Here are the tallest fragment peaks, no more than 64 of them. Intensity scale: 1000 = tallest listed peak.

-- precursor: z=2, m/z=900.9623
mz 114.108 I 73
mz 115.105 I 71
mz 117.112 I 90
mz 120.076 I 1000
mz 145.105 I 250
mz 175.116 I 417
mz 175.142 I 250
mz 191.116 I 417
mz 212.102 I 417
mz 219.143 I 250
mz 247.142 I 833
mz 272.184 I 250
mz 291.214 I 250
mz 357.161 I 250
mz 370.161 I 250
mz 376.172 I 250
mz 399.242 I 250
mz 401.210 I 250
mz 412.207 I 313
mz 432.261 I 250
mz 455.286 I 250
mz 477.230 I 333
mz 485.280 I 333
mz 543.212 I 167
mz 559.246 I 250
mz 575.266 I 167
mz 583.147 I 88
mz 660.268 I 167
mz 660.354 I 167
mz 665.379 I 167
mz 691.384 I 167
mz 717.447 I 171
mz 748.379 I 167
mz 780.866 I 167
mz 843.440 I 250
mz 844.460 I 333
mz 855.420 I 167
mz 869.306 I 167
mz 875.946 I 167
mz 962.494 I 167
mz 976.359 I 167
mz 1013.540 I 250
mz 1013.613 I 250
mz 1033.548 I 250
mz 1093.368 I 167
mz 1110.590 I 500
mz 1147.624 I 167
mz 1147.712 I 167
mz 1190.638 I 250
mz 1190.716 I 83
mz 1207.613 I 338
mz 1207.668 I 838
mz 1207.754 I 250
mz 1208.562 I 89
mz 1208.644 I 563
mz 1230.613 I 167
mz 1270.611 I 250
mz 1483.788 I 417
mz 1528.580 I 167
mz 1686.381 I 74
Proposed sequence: FVAFEPPLGPWQSAVR
P(correct): 0.90
Molecular formula: C87H125N21O21
Mass error: -14.3 ppm
Share of listed intensity explained: 34%
Bonds covered: 8 of 15
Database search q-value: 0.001
Order taken from the database: F1-V2, F4-E5, L8-G9, P10-Q12, S13-V15
Fragment ions: a1+ at 120.076; y11+ at 1207.668; b2+ at 247.142; y10+ at 1110.590; y1+ at 175.116; y13+ at 1483.788; y9+ at 1013.540; a2+ at 219.143; y4+ at 432.261; y7+ at 843.440; y11-NH3+ at 1190.638; y12-NH3++ at 660.354

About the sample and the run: The sample is from Corchorus olitorius. The sample was digested using trypsin. The spectra were recorded on TripleTOF 6600.